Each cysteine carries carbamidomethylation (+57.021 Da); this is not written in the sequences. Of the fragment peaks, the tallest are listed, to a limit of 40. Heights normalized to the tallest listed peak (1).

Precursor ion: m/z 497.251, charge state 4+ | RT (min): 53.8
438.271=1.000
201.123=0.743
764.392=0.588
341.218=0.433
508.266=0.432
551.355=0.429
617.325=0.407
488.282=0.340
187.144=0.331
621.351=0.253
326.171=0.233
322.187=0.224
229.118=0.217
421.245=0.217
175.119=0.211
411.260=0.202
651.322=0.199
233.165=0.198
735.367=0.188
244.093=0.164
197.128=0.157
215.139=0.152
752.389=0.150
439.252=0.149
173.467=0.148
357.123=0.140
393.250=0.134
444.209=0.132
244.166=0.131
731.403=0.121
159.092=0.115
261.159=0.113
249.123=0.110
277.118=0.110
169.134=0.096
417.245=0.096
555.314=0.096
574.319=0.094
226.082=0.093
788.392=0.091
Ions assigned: b(4) at 444.21, y(11)++ at 651.32, b(7)-H2O at 764.39, y(6) at 788.39
Leading candidate: AKEDLQPSDTLEDLFHK (confidence 60%)
Observed mass: 1984.975 Da

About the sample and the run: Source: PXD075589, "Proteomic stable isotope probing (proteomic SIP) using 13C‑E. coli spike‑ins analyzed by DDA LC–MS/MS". Sample conditions: organism: mouse gut microbiome with Escherichia coli spike-in; material: feces peptides spiked with E. coli peptides; treatment: 13C-labeled E. coli peptide spike-in; dose: 2 atom% 13C. Enzyme: trypsin. Spectra were recorded on Orbitrap Fusion using HCD fragmentation.